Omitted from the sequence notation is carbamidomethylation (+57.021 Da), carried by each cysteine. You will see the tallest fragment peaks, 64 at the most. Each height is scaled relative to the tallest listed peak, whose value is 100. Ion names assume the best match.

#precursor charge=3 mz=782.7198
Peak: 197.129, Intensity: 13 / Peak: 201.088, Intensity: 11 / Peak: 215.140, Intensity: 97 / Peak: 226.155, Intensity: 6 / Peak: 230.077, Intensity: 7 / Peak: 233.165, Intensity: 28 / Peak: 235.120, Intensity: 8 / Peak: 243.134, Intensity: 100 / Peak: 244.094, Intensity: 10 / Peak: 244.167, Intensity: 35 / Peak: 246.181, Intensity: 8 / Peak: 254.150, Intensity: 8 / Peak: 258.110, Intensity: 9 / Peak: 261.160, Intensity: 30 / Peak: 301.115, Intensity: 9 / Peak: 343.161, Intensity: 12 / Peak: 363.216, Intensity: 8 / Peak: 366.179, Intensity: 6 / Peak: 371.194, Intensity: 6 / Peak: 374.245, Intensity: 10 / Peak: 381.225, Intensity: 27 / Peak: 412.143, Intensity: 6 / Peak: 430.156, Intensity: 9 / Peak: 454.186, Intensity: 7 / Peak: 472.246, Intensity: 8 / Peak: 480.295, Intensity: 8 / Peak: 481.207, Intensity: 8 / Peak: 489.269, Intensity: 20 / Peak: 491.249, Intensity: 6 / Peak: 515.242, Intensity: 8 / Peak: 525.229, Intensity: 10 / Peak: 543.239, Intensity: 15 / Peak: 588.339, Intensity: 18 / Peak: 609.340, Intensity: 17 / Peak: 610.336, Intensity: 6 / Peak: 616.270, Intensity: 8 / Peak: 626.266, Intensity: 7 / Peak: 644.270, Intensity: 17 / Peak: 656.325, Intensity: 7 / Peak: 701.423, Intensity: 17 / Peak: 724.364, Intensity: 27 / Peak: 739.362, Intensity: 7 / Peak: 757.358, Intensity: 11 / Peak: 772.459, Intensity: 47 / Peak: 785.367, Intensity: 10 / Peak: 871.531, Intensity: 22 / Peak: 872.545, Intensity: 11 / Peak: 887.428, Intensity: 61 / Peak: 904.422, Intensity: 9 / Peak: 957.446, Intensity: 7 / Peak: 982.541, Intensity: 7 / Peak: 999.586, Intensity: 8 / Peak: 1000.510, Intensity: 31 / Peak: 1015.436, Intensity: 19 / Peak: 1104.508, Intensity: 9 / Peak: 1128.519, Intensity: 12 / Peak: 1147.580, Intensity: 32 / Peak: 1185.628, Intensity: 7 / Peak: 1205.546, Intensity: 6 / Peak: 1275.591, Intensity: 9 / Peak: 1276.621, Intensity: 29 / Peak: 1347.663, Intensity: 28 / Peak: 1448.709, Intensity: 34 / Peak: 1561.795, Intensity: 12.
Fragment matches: 244.167 y2 +PK | 381.225 y3 +H | 480.295 y4 +V | 609.340 y5 +E | 724.364 y6 +D | 887.428 y7 +Y | 1000.510 y8 +L | 1147.580 y9 +F | 1276.621 y10 +E | 1347.663 y11 +A | 1448.709 y12 +T | 1561.795 y13 +L | 243.134 b2 +IE | 656.325 b7 | 785.367 b8 +E | 226.155 y2-H2O | 363.216 y3-H2O | 215.140 a2 | 201.088 int(AE) | 230.077 int(GDG) | 233.165 int(FL-CO) | 235.120 int(HP) | 244.094 int(DGA) | 258.110 int(GAE) | 261.160 int(FL) | 301.115 int(GDGA) | 343.161 int(IGDG) | 366.179 int(EVH) | 371.194 int(GAEL) | 481.207 int(DEVH)
Putative peptide: IEIGDGAELTAEFLYDEVHPK 0.99
Mods: none; Matched intensity: 64%; Backbone bonds with an ion: 14 of 20; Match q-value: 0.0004; Protein: Twinfilin-2 (TWF2, Q6IBS0); Residues whose order the peaks leave open: I1-E2, I3-A7, P20-K21

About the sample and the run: Species: Homo sapiens. Recorded for this sample: time: 3 h; method: label-free. The protease here was trypsin. Fragmentation used: HCD.